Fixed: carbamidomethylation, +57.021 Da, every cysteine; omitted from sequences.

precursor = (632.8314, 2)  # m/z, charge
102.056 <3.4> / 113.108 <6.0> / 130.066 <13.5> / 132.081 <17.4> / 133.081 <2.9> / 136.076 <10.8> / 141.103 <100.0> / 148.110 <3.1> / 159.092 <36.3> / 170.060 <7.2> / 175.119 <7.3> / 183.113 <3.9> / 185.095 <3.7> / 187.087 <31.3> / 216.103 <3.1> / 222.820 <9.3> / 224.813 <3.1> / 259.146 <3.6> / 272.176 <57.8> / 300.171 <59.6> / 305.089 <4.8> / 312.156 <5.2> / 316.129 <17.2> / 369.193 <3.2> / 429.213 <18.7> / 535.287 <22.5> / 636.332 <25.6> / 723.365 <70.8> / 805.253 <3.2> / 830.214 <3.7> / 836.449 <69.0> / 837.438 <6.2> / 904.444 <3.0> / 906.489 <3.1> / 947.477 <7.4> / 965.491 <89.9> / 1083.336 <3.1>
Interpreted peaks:
102.06  imm. E
159.09  imm. W
175.12  y1
272.18  a2
300.17  b2
316.13  WE internal
429.21  b3
535.29  y5
636.33  y6
723.37  y7
836.45  y8
947.48  y9-H2O
965.49  y9
Peptide candidates:
  LWELSTGTTTR | 99%
Formula: C55H89N15O19
Calculated monoisotopic mass: 1263.6459 Da
Mass error: +1.8 ppm
Matched intensity: 66%
Bond coverage: 6 of 10
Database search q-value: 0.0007
Protein: Guanine nucleotide-binding protein subunit beta-like protein (SMACR_07639, A0A8S9A073)
Organism: Sordaria macrospora

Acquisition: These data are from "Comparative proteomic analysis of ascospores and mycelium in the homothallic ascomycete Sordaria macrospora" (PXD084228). The sample comes from Sordaria macrospora. Sample conditions: genotype: wild type; medium: SWG medium. The sample was digested using trypsin. Data were collected with HCD fragmentation on Q Exactive HF.